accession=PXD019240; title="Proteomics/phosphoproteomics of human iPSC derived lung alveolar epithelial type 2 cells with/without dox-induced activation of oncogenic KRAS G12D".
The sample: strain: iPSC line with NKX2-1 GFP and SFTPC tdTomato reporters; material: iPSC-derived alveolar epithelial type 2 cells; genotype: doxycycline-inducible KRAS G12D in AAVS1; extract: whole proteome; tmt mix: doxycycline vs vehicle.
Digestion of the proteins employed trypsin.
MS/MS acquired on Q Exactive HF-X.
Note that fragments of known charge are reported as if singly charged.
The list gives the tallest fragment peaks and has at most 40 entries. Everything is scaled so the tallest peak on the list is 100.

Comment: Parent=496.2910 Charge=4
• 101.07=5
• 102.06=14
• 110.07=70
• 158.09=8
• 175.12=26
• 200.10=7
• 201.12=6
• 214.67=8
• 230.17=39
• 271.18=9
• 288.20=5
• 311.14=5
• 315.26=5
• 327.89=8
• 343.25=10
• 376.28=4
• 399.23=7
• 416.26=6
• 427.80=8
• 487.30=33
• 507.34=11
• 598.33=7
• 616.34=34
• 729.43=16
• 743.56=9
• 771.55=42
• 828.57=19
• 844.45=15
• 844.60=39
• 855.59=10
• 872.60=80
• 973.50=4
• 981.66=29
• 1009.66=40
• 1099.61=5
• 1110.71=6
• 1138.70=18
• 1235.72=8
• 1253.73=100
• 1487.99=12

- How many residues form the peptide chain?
  The peptide is 13 residues long.

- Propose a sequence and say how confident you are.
  (tmt)-IAK(tmt)THEDIEAQIR, 99%

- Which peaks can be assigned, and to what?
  [(1253.73, "b7"), (872.60, "b4"), (110.07, "imm(H)"), (771.55, "b3"), (1009.66, "b5"), (844.60, "a4"), (230.17, "intact tag"), (616.34, "y5"), (487.30, "y4"), (981.66, "a5"), (175.12, "y1"), (1138.70, "b6"), (729.43, "y6"), (844.45, "y7"), (102.06, "imm(E)"), (343.25, "b1"), (743.56, "a3"), (271.18, "y2-17"), (158.09, "y1-17"), (1235.72, "b7-18"), (427.80, "b4-18^2"), (399.23, "y3-17"), (200.10, "int. AQ"), (598.33, "y5-18"), (416.26, "y3"), (1110.71, "a6"), (288.20, "y2"), (101.07, "imm(Q)"), (315.26, "a1"), (973.50, "y8")]

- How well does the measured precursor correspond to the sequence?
  The m/z calculates to 496.2913, so the error is -0.7 ppm.

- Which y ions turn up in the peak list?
  y1, y2, y3, y4, y5, y6, y7 and y8.

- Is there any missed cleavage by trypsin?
  Yes: after K3 (1 in all).

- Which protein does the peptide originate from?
  Splicing factor 3B subunit 1 (SF3B1, O75533), residues 4 to 16.